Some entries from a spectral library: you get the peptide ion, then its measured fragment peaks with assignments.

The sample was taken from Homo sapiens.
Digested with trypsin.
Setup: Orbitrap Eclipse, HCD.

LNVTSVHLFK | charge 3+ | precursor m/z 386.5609
84.044 19
84.081 34 imm(K-NH3)
86.096 100 imm(L/I)
102.055 10
110.071 74 imm(H)
120.081 68 imm(F)
128.107 12
129.102 44 y1-H2O
130.065 12
130.086 33 y1-NH3
136.075 28
141.102 36
147.113 39 y1
158.092 17
159.092 19
159.113 10
166.061 10
169.097 23
173.128 23
175.119 52
181.594 55
183.113 32
183.150 17
185.165 9
186.124 52
199.179 9
201.123 31
211.107 19 b2-NH3
211.144 10
223.155 15
226.156 9
228.134 45 b2
237.135 30
244.166 40
249.161 17
251.150 25
252.134 11
270.144 12
272.172 20
283.176 9
294.183 11 y2
306.154 10 internal SVH-H2O
324.167 18 internal SVH
329.702 24
335.175 12
350.219 30 internal VHL
357.251 11
376.197 14
380.885 31 parent-NH3 3+
407.267 12 y3
416.240 37 y7 2+
425.214 15 internal TSVH
465.775 50 y8 2+
468.283 12
485.308 14
498.340 29
514.284 25 y9-NH3 2+
522.797 32 y9 2+
544.329 16 y4
574.331 12
576.314 20
658.398 22
730.428 27 y6
831.470 42 y7
Estimated confidence: 99%

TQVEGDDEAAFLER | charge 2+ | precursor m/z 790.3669
101.071 10 imm(Q)
102.055 7 imm(E)
110.071 22
113.182 5
115.086 6
119.081 30
120.081 20 imm(F)
129.102 17
130.086 11
130.096 5
136.075 37
143.118 6
147.112 16
155.082 6
155.866 5
171.077 9
173.092 6
173.128 9
175.085 6
175.119 28 y1
181.595 38
183.112 14
195.076 24
199.108 5
201.123 15
202.118 7 a2
203.102 9
212.103 10 b2-H2O
217.080 7
230.114 100 b2
240.097 6
254.150 13
292.128 7
304.162 10 y2
311.173 8 b3-H2O
316.114 8 internal DEA
329.183 22 b3
406.206 9
417.249 9 y3
468.863 6
469.231 12
564.317 14 y4
635.353 7 y5
637.459 8
640.459 8
706.386 15 y6
781.380 8
781.867 10
784.042 10
784.707 8
786.355 16
820.371 8
821.392 7
835.428 15 y7
903.418 8
950.456 21 y8
990.474 12
1016.414 9 b10
1065.500 12 y9
1122.512 50 y10
1233.549 7 y11-H2O
1234.538 11 y11-NH3
1251.548 52 y11
1350.617 54 y12
Estimated confidence: 99%

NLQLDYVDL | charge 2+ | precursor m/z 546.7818
84.044 21 imm(Q-NH3)
84.080 11
86.096 100 imm(L/I)
88.039 6 imm(D)
101.071 12 imm(Q)
102.055 8
110.071 33
120.080 55
129.102 15
130.086 9
132.102 31 y1
133.060 9
136.075 32 imm(Y)
141.102 16
143.117 32
147.112 11
159.091 6
166.086 9
169.097 17
171.112 9
171.149 6
173.128 5
175.118 9
181.582 14
181.602 8
183.112 6
185.164 8
187.107 15
197.127 5
199.180 8
200.139 12 a2
201.123 20
213.087 5
215.102 7
228.135 6 b2
229.118 10 y2-H2O
242.149 7
244.092 6
247.129 48 y2
263.140 5
267.133 5
285.135 5
298.140 12
339.166 7 b3-NH3
341.146 7
356.193 12 b3
357.179 6 internal QLD
373.137 5
430.749 5
490.265 5
490.598 41
490.933 22
497.216 7
519.256 5
528.245 8
537.771 7 parent-H2O 2+
584.306 9 b5
585.294 5
735.392 33
747.366 11 b6
829.411 8 b7-NH3
846.435 19 b7
860.487 13
961.462 15 b8
Estimated confidence: 99%

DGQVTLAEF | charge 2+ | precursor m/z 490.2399
84.044 34 imm(E-H2O)
84.080 11
86.096 82 imm(L/I)
88.039 6 a1
101.070 22 imm(Q)
102.054 17 imm(E)
110.071 22
120.065 6
120.080 100 imm(F)
129.102 11
130.064 5
132.101 6
136.075 17
143.117 11
145.060 6 a2
147.112 7
157.133 12 internal LA-CO
159.091 11
166.085 95 y1
171.112 5
172.071 6
173.055 9 b2
173.091 9 internal AE-CO
175.118 12
181.580 14
181.601 13
183.112 8 internal VT-H2O
185.127 9 internal LA
186.087 6 internal GQ
187.143 10 internal TL-CO
190.081 8
197.128 6 internal TL-H2O
199.180 5
201.086 13 internal AE
201.122 30 internal VT
215.138 10 internal TL
229.118 8
231.112 12
235.114 7
243.134 5
277.117 34 y2-H2O
283.101 5 b3-H2O
295.130 8 y2
296.196 5
301.114 24 b3
366.164 9 y3
400.181 10 b4
415.218 8 internal TLAE
473.239 5
475.200 6
475.537 5
479.245 5 y4
483.220 9 b5-H2O
501.230 7 b5
514.374 5
580.297 12 y5
596.303 10 b6-H2O
609.316 10
614.311 7 b6
620.331 8
638.825 5
685.351 12 b7
796.382 8 b8-H2O
814.394 19 b8
Estimated confidence: 99%